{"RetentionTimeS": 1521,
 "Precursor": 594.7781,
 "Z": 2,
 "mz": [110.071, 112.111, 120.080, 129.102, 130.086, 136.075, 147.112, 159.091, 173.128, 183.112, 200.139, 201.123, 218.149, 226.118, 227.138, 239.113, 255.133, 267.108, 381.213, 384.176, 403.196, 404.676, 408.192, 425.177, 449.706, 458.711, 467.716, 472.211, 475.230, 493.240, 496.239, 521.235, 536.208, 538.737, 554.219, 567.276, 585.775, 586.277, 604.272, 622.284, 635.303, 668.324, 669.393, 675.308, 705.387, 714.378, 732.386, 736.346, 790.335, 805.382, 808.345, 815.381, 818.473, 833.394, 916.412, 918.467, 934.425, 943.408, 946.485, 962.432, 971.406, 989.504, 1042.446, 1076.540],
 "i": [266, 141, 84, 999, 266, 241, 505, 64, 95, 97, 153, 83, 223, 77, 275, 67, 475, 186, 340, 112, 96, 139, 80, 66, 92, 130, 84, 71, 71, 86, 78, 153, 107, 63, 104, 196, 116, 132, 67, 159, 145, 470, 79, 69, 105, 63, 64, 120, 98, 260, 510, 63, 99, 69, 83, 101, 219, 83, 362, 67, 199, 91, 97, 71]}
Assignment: [Delta:H(2)C(2)]-IDEHTADYAK
ID confidence: 90%
Monoisotopic mass: 1187.5459 Da
Share of listed intensity explained: 76%
Bonds covered: 8 of 9
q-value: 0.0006
Protein match: PpiC-type peptidyl-prolyl cis-trans isomerase (Fjoh_1949, A5FII5)
Protein positions: 417-426
Precursor neutral mass: 1187.542 Da
Residues whose order the peaks leave open: I1-D2
Ion assignments: 110.071: H immonium; 112.111: a1; 129.102: y1-H2O; 130.086: y1-NH3; 136.075: Y immonium; 147.112: y1; 200.139: y2-H2O; 201.123: y2-NH3; 218.149: y2; 227.138: a2; 239.113: internal HT; 255.133: b2; 267.108: internal EH; 381.213: y3; 384.176: b3; 403.196: y7^2; 404.676: b7^2; 425.177: internal HTAD; 458.711: y8-H2O^2; 467.716: y8^2; 493.240: a4; 496.239: y4; 521.235: b4; 567.276: y5; 585.775: precursor-H2O^2; 586.277: precursor-H2O^2 M+1; 604.272: b5-H2O; 622.284: b5; 668.324: y6; 675.308: b6-H2O; 790.335: b7-H2O; 805.382: y7; 808.345: b7; 916.412: y8-H2O; 934.425: y8; 943.408: a8; 971.406: b8; 1042.446: b9

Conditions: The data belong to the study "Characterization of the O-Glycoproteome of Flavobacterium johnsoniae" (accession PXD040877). Source organism: Flavobacterium johnsoniae UW101. Recorded for this sample: strain: UW101; extract: SDS-PAGE gel bands, trypsin digest. For digestion, trypsin was used. What were the spectra measured on? Orbitrap Fusion Lumos.